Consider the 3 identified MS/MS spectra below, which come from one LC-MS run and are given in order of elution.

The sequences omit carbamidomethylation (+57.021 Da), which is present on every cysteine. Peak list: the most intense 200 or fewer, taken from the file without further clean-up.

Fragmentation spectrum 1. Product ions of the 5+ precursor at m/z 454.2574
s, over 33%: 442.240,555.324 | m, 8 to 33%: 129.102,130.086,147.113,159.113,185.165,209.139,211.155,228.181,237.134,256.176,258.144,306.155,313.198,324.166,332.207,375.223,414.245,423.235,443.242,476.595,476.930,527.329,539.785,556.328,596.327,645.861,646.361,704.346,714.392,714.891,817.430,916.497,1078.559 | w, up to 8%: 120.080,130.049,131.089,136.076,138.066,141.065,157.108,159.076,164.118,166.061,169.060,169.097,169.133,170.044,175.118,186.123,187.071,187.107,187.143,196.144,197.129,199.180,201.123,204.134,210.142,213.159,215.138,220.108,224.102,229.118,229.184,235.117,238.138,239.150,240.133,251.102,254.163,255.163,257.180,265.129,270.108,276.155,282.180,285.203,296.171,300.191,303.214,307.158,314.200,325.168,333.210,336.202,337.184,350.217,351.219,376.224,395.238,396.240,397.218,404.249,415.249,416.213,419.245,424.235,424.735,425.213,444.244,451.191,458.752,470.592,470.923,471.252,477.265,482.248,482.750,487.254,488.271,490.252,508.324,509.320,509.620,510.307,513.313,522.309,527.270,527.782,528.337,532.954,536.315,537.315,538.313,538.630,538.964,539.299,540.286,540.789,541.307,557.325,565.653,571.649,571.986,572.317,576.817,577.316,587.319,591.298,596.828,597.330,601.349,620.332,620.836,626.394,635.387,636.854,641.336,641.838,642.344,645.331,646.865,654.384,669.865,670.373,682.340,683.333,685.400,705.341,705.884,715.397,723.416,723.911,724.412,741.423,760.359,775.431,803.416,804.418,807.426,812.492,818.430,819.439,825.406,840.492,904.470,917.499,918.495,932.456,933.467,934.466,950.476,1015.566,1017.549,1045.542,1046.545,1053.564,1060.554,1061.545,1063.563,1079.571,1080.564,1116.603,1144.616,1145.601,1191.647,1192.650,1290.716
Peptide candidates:
1. RVGELVSVHVIPRPHTDVEK	0.98
Modified residues: none
Mass error: -1.8 ppm
Identified fragments: 120.08 [b2-NH3(2+)], 129.10 [y1-H2O], 130.09 [y1-NH3], 131.09 [y1-NH3 13C], 147.11 [y1], 159.08 [int GE-CO], 159.11 [int VS-CO], 169.06 [int GE-H2O], 169.10 [int VS-H2O], 185.17 [int LV-CO], 187.07 [int GE], 187.11 [int VS], 201.12 [int VE-CO], 209.14 [int VH-CO], 210.14 [int VH-CO 13C], 213.16 [int LV], 228.18 [a2], 229.12 [int VE], 229.18 [a2 13C], 235.12 [int PH], 237.13 [int VH], 238.14 [int VH 13C], 239.15 [b2-NH3], 254.16 [int PR], 256.18 [b2], 257.18 [b2 13C], 258.14 [y2-H2O], 276.16 [y2], 282.18 [int LVS-H2O], 285.20 [a3], 296.17 [b3-NH3], 300.19 [int LVS], 306.16 [int SVH-H2O], 307.16 [int SVH-H2O 13C], 313.20 [b3], 314.20 [b3 13C], 324.17 [int SVH], 325.17 [int SVH 13C], 336.20 [int VHV], 350.22 [int HVI], 351.22 [int HVI 13C], 375.22 [y3], 376.22 [y3 13C], 414.25 [a4], 415.25 [a4 13C], 423.24 [int VSVH], 424.24 [int VSVH 13C], 425.21 [b4-NH3], 442.24 [b4], 443.24 [b4 13C], 444.24 [b4 13C2], 451.19 [int PHTD], 476.60 [y12(3+)], 476.93 [y12(3+) 13C], 477.27 [y12(3+) 13C2], 482.25 [y8-H2O(2+)], 482.75 [y8-H2O(2+) 13C], 488.27 [int PRPH], 490.25 [y4], 509.62 [y13(3+)], 527.33 [a5], 528.34 [a5 13C], 537.32 [b5-H2O], 538.31 [b5-H2O 13C], 538.63 [y14(3+)], 538.96 [y14(3+) 13C], 539.30 [y14(3+) 13C2], 539.79 [y9(2+)], 540.29 [y9(2+) 13C], 540.79 [y9(2+) 13C2], 555.32 [b5], 556.33 [b5 13C], 571.65 [y15(3+)], 571.99 [y15(3+) 13C], 572.32 [y15(3+) 13C2], 587.32 [y10-H2O(2+)], 591.30 [y5], 596.33 [y10(2+)], 596.83 [y10(2+) 13C], 597.33 [y10(2+) 13C2], 636.85 [y11-H2O(2+)], 645.86 [y11(2+)], 646.36 [y11(2+) 13C], 646.87 [y11(2+) 13C2], 704.35 [int PRPHTD], 714.39 [y12(2+)], 714.89 [y12(2+) 13C], 715.40 [y12(2+) 13C2], 723.42 [b7-H2O], 741.42 [b7], 812.49 [a8], 825.41 [y7], 840.49 [b8], 1060.55 [y9-H2O], 1078.56 [y9], 1079.57 [y9 13C], 1191.65 [y10], 1192.65 [y10 13C], 1290.72 [y11]

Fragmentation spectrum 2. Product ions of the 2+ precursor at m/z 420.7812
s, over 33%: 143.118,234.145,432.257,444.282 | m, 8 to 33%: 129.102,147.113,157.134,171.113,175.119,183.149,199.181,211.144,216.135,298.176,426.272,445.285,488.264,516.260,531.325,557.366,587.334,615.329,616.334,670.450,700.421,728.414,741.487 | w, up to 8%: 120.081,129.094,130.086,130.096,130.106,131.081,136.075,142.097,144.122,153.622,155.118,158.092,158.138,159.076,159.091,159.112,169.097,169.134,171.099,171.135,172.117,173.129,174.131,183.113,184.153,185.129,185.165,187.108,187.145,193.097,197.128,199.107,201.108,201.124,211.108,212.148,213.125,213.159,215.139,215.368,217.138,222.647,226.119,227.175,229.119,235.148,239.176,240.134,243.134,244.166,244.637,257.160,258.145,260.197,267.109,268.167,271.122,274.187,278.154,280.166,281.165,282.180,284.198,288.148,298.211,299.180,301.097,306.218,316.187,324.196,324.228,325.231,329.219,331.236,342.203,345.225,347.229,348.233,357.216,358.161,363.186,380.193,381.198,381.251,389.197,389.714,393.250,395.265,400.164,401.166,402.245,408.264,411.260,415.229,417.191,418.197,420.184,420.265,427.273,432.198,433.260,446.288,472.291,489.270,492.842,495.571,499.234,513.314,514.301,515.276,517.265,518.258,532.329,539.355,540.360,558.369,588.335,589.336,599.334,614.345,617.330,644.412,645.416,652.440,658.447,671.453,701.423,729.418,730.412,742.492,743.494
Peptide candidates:
1. VAILPLSK	0.98
Modified residues: none
Mass error: -0.2 ppm
Identified fragments: 129.10 [y1-H2O], 130.09 [y1-NH3], 130.11 [y1-H2O 13C], 143.12 [a2], 144.12 [a2 13C], 147.11 [y1], 157.13 [int AI-CO], 158.14 [int AI-CO 13C], 171.11 [b2], 172.12 [b2 13C], 173.13 [int LS-CO], 183.11 [int LS-H2O], 183.15 [int LP-CO], 184.15 [int LP-CO 13C], 185.13 [int AI], 199.18 [int IL-CO], 201.12 [int LS], 211.14 [int LP], 212.15 [int LP 13C], 216.14 [y2-H2O], 217.14 [y2-H2O 13C], 222.65 [y4(2+)], 227.18 [int IL], 234.15 [y2], 235.15 [y2 13C], 280.17 [int PLS-H2O], 284.20 [b3], 298.18 [int PLS], 298.21 [int AIL], 299.18 [int PLS 13C], 324.23 [int ILP], 325.23 [int ILP 13C], 329.22 [y3-H2O], 347.23 [y3], 348.23 [y3 13C], 395.27 [int AILP], 411.26 [int LPLS], 426.27 [y4-H2O], 427.27 [y4-H2O 13C], 444.28 [y4], 445.29 [y4 13C], 446.29 [y4 13C2], 539.36 [y5-H2O], 540.36 [y5-H2O 13C], 557.37 [y5], 558.37 [y5 13C], 652.44 [y6-H2O], 670.45 [y6], 671.45 [y6 13C], 741.49 [y7], 742.49 [y7 13C], 743.49 [y7 13C2]

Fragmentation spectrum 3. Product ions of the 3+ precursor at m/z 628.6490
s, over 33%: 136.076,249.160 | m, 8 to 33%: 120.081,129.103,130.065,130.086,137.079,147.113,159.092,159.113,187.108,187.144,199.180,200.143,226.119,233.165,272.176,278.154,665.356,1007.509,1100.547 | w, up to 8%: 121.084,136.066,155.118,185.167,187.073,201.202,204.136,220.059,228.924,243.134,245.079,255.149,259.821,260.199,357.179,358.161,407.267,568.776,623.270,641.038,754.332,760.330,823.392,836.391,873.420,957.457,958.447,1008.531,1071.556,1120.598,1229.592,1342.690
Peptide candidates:
1. YLDEDKLNEVEEFLK	0.85
Modified residues: none
Mass error: +2.7 ppm
Identified fragments: 120.08 [imm F], 121.08 [imm F 13C], 129.10 [y1-H2O], 130.09 [y1-NH3], 136.08 [imm Y], 137.08 [imm Y 13C], 147.11 [y1], 204.14 [y3(2+)], 245.08 [int DE], 249.16 [a2], 260.20 [y2], 357.18 [int LNE], 358.16 [int LDE], 407.27 [y3], 665.36 [y5], 1007.51 [y8], 1120.60 [y9]

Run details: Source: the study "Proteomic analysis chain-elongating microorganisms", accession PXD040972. Conditions of this sample: organism: Clostridium kluyveri-dominated enrichment culture; material: cell pellet; medium: mineral medium. Proteolysis: trypsin. Measured on Q Exactive (HCD).